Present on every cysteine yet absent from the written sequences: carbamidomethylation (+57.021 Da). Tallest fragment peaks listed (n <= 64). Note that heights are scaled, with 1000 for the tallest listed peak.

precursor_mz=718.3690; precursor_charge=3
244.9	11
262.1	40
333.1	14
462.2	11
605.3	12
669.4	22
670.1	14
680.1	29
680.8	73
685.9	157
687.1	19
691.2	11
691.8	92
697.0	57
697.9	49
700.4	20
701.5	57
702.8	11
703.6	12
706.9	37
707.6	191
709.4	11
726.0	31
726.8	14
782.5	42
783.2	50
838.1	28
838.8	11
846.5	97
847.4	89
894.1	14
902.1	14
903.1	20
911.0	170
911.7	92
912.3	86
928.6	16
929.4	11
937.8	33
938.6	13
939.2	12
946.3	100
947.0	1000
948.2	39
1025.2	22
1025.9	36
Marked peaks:
b2 262.1
y11²⁺ 669.4
y6-NH3 700.4
y12²⁺ 726.0
y13²⁺ 782.5
y14²⁺ 846.5
y15²⁺ 911.0
y16²⁺ 947.0
Putative peptide: NM(ox)AEQIIQEIYSQVQSKK
Chance of being right: 90%
Competing matches: -
Formula: C92H153N25O32S
Share of listed intensity explained: 48%
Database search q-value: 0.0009
Species: Mus musculus
Order taken from the database: N1-M2, Q8-K18

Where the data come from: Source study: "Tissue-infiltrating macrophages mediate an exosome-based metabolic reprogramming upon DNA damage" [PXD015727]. The sample is from Mus musculus. Conditions of this sample: run type: fraction series; material: bone marrow-derived macrophage conditioned medium; medium: serum-free medium; time: 24 hours culture; extract: SDS-PAGE gel slices, in-gel trypsin digest. Digestion: trypsin. Tandem mass spectra were obtained on LTQ Orbitrap. Fragment m/z values are accurate only to about 0.5.